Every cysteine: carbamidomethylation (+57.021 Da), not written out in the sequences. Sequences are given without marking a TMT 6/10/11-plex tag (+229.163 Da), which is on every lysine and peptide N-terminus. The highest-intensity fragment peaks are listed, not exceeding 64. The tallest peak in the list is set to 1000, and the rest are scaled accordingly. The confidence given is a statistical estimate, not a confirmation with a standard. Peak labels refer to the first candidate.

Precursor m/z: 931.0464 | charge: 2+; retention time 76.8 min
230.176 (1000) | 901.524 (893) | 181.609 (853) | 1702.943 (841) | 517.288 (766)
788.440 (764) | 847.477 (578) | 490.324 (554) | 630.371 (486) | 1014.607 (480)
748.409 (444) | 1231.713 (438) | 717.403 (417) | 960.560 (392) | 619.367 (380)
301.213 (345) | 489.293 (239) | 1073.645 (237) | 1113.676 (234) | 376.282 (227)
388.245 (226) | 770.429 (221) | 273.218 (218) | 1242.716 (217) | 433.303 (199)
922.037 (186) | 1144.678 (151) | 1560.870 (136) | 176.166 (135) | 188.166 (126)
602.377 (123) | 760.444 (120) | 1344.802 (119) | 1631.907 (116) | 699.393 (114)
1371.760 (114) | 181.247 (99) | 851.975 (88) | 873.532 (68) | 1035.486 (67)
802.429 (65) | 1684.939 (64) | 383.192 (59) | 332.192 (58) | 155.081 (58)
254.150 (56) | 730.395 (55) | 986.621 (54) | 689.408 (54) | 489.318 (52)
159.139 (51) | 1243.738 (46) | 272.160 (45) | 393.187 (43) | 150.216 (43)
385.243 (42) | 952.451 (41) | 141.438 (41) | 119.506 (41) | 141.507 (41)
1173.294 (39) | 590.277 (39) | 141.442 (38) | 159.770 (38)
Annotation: b7 901.524 | b3 517.288 | b6 788.440 | y6 847.477 | y3 490.324 | b4 630.371 | b8 1014.607 | y5 748.409 | y10 1231.713 | b5 717.403 | y7 960.560 | y4 619.367 | b1 301.213 | a3 489.293 | y8 1073.645 | b9 1113.676 | y1 376.282 | b2 388.245 | b6-H2O 770.429 | a1 273.218 | b10 1242.716 | y2 433.303 | prec-H2O++ 922.037 | y9 1144.678 | y13 1560.870 | a4 602.377 | a6 760.444 | y11 1344.802 | b5-H2O 699.393 | b11 1371.760 | a7 873.532 | internal ISA-H2O 254.150 | y5-H2O 730.395 | a8 986.621 | a5 689.408 | internal ISA 272.160
Possible identities:
1. ASEISALIVEEGGK (99%)
Chemical formula: C76[13C]8H143N17[15N]2O27
Intensity explained: 71%
Backbone bonds with an ion: 13 of 13
Observed mass: 1860.078 Da

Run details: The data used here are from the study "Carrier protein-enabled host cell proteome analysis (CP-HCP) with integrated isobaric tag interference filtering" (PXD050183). Species sampled: Escherichia coli. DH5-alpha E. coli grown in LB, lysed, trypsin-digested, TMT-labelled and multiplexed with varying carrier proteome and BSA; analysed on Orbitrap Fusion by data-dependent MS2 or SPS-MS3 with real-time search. Conditions of this sample: strain: DH5-alpha; material: cell lysate digest; medium: LB broth. Protease: trypsin. Run on Orbitrap Fusion, fragmented with HCD.